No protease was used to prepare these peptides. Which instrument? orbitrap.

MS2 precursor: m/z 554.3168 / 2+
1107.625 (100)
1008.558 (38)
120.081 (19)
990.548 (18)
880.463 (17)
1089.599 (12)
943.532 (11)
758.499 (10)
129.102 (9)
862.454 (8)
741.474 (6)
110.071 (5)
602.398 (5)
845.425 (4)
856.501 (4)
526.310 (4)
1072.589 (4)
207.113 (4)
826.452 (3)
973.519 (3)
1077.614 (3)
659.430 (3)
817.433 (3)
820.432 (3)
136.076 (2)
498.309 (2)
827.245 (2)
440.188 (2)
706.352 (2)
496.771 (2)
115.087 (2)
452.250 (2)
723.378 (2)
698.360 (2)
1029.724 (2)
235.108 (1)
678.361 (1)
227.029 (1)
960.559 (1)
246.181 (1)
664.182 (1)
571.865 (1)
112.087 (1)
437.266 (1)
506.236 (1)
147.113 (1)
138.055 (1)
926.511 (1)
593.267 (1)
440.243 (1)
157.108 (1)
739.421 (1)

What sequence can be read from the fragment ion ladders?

Precursor m/z 554.3168, charge 2+, neutral mass 1106.619 Da.

For the y series, read from the C-terminus and start from water plus a proton (19.018):
y2 246.181: +227.163 = a gap, perhaps K + V
y 602.398: +356.217 = a gap of unknown composition
y 758.499: +156.101 = R
y 960.559: +202.060 = a gap, perhaps A + M, or C + V, or D + S
The whole peptide (MH+) lies 147.07 above the last y ion, matching F

b series from the N-terminal end, starting value H+ (1.007):
b2 235.108: +234.101 = a gap, perhaps A + Y, or F + S, or H + P
b4 506.236: +271.128 = a gap, perhaps D + R
b5 593.267: +87.031 = S
b6 706.352: +113.085 = L/I
b7 862.454: +156.102 = R
b8 990.548: +128.094 = K
Delta mass, final b ion to full peptide (MH+ minus water): 99.07 = V

Joining the ladders at b 235.108 and y 960.559: 87.03 = S
Joining the ladders at b 235.108 and y 758.499: 115.03 = D

Matched to FSDRSLRKV, 1106.620 Da calc. The masses do not tell L from I, so that choice is not read from the ladders.

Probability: 99%
Fragment matches: 112.09 -> Imm-R-17; 120.08 -> Imm-F; 207.11 -> a_2; 235.11 -> b_2; 246.18 -> y_2; 437.27 -> y_7^2; 506.24 -> b_4; 593.27 -> b_5; 602.40 -> y_5; 678.36 -> a_6; 706.35 -> b_6; 741.47 -> y_6-17; 758.50 -> y_6; 845.43 -> b_7-17; 856.50 -> y_7-17; 862.45 -> b_7; 943.53 -> y_8-17; 960.56 -> y_8; 973.52 -> b_8-17; 990.55 -> b_8; 1107.63 -> p